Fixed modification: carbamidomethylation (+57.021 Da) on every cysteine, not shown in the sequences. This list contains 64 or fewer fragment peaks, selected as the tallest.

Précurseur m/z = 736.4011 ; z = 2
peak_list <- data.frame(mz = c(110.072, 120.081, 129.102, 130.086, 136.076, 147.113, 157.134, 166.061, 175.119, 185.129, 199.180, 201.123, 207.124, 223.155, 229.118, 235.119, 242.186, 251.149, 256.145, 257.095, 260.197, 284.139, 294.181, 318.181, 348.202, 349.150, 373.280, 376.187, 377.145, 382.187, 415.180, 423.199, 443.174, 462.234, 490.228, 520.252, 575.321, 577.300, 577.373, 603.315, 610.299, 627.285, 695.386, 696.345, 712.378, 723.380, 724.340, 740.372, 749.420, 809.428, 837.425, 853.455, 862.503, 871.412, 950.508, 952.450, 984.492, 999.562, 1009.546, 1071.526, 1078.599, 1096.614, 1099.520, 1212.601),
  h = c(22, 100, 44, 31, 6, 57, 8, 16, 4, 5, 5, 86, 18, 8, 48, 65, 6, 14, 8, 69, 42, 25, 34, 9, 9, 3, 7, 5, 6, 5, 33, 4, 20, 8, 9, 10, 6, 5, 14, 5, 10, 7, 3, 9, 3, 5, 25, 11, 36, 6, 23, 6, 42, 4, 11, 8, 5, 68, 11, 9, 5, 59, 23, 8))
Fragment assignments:
* 110.072 = imm. H
* 120.081 = imm. F
* 129.102 = y1-H2O
* 130.086 = y1-NH3
* 147.113 = y1
* 201.123 = a2
* 207.124 = int PH-CO
* 223.155 = int HL-CO
* 229.118 = b2
* 235.119 = int PH
* 242.186 = y2-H2O
* 251.149 = int HL
* 260.197 = y2
* 318.181 = int GFI
* 348.202 = int PHL
* 373.280 = y3
* 376.187 = b3
* 377.145 = int GDGF
* 382.187 = int FPH
* 423.199 = int HLGD
* 520.252 = int PHLGD
* 577.373 = y5
* 610.299 = b5
* 695.386 = a6
* 723.380 = b6
* 749.420 = y7
* 862.503 = y8
* 952.450 = b9
* 999.562 = y9
* 1071.526 = a10
* 1078.599 = y10-H2O
* 1096.614 = y10
* 1099.520 = b10
* 1212.601 = b11
Peptide matches:
1. DIFPHLGDGFILK (confidence 0.99)
Formula: C71H106N16O18
Calculated monoisotopic mass: 1470.7871 Da
Mass error: +0.4 ppm
Cleavages seen: 10 of 12
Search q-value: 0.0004
Precursor neutral mass: 1470.788 Da
Order taken from the database: D1-I2, G7-D8

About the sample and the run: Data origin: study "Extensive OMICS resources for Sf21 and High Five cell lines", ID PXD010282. The study covers Spodoptera frugiperda and Trichoplusia ni. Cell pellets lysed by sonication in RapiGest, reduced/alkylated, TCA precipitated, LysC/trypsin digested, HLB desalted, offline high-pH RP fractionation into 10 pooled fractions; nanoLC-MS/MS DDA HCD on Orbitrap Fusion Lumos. Sample conditions: strain: Sf21; material: cells; extract: tryptic peptides, high pH reversed-phase prefractionated; method: MaxQuant Andromeda peak list, HCD FTMS. Enzymatic digestion was performed using trypsin. Multiply charged fragments may be listed at their singly charged m/z, since the data were charge-deconvoluted.